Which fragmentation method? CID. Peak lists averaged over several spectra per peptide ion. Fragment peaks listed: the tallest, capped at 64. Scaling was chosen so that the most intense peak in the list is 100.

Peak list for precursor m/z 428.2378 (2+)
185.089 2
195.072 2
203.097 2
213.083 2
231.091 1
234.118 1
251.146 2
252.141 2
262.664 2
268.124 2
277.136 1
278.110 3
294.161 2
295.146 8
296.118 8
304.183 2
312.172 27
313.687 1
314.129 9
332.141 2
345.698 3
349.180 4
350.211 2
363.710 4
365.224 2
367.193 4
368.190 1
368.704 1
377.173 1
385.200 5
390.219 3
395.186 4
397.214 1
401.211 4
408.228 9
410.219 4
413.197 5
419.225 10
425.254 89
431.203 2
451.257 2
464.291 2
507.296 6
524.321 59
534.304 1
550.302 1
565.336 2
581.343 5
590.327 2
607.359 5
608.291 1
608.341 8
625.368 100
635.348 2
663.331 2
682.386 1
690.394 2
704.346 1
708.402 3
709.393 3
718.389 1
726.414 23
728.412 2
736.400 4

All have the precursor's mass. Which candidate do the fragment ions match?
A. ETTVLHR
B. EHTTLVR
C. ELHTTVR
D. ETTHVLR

Result: A, ETTVLHR. Count of matched b and y ions: 10 for A, 2 for B, 2 for C and 7 for D.

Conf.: confident, 99%
Fragment annotation: a2 203.097; b2-H2O 213.083; b2 231.091; int. LH 251.146; y4++ 262.664; y2-H2O 294.161; y2-NH3 295.146; y5-H2O++ 304.183; y2 312.172; b3-H2O 314.129; b3 332.141; int. VLH 350.211; y6++ 363.710; y3-NH3 408.228; b4-H2O 413.197; parent-H2O++ 419.225; y3 425.254; b4 431.203; int. TVLH 451.257; y4-NH3 507.296; y4 524.321; y5-H2O 607.359; y5-NH3 608.341; y5 625.368; b6-H2O 663.331; y6-H2O 708.402; y6-NH3 709.393; y6 726.414